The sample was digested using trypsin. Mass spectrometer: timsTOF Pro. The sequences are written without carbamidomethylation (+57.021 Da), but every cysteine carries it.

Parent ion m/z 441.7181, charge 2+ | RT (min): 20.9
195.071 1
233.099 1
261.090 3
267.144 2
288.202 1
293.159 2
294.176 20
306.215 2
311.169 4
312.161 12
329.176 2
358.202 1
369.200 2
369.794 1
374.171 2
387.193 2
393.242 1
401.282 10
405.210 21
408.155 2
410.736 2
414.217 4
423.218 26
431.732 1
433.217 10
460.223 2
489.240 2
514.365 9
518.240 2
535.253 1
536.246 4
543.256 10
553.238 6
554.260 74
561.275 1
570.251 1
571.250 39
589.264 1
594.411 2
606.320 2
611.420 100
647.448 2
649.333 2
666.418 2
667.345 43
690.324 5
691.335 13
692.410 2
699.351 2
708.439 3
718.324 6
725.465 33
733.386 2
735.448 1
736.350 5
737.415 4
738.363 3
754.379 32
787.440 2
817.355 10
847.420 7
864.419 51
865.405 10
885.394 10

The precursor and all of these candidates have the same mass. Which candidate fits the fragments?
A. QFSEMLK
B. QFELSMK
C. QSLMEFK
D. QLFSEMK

C
b and y ions with a match: 1 for A, 1 for B, 8 for C and 1 for D.

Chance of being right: 99%
Labelled peaks: 261.090 [internal ME] | 294.176 [y2] | 311.169 [b3-H2O] | 312.161 [b3-NH3] | 329.176 [b3] | 374.171 [internal LME] | 405.210 [y3-H2O] | 408.155 [internal MEF] | 423.218 [y3] | 433.217 [precursor-NH3^2] | 460.223 [b4] | 536.246 [y4-H2O] | 554.260 [y4] | 571.250 [b5-H2O] | 589.264 [b5] | 649.333 [y5-H2O] | 667.345 [y5] | 718.324 [b6-H2O] | 754.379 [y6]
Likely also present: GTNPLLIR, charge 2, m/z 442.27; its peaks: 288.202 [y2] | 401.282 [y3] | 514.365 [y4] | 611.420 [y5] | 725.465 [y6]